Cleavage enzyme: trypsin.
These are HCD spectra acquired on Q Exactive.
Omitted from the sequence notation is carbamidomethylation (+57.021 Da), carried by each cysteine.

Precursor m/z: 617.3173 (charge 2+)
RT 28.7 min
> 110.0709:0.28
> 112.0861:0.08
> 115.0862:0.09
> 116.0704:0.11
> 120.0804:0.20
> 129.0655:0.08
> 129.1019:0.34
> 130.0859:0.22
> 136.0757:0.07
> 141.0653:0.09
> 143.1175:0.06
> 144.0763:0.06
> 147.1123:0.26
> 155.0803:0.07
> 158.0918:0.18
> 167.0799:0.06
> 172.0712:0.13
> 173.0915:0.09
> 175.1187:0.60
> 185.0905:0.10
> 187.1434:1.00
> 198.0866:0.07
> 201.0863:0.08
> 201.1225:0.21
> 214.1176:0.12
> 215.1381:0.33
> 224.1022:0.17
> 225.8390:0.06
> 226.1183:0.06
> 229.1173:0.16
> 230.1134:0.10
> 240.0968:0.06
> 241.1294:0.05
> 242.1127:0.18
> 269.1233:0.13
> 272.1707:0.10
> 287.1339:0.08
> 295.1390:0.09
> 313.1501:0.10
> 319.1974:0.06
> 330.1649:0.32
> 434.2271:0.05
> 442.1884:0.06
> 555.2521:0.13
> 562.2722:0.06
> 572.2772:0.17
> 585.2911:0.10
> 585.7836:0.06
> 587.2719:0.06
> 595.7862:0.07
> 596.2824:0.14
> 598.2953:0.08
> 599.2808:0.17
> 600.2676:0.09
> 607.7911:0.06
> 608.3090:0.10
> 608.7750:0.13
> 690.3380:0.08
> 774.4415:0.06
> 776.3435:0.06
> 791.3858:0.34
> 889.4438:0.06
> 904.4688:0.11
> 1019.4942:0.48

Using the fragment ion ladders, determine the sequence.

The precursor at m/z 617.3173 with charge 2+ has a neutral mass of 1232.620 Da.

y series, read from the C-terminus, beginning at water plus a proton (19.018):
y1 147.1123: +128.0945 = K
y3 319.1974: +172.0851 = possibly A + T (order not shown)
y4 434.2271: +115.0297 = D
y6 690.3380: +256.1109 = maybe Q + Q
y7 791.3858: +101.0478 = T
y8 904.4688: +113.0830 = L/I
y9 1019.4942: +115.0254 = D
From the final y ion to the whole peptide (MH+): 214.13 = possibly L/I + T (order not shown)

b ions read from the N-terminal end; the starting point is a proton (1.007):
b2 215.1381: +214.1308 = possibly L/I + T (order not shown)
b3 330.1649: +115.0268 = D

These singly charged ions give only part of the sequence: [214.1308]DLT[256.1109]D[172.0851]K. Read L as L or I.

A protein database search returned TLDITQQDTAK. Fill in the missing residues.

The gap of 214.1308 is TL, calculated 214.132.
The gap of 256.1109 is QQ, calculated 256.117.
The gap of 172.0851 is TA, calculated 172.085.
The peptide's calculated mass is 1232.625 Da.

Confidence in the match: 0.99
Peak labels:
* 129.10 = y1-H2O
* 130.09 = y1-NH3
* 147.11 = y1
* 187.14 = a2
* 201.12 = y2-NH3
* 215.14 = b2
* 319.20 = y3
* 330.16 = b3
* 434.23 = y4
* 608.31 = prec-H2O 2+
* 690.34 = y6
* 791.39 = y7
* 904.47 = y8
* 1019.49 = y9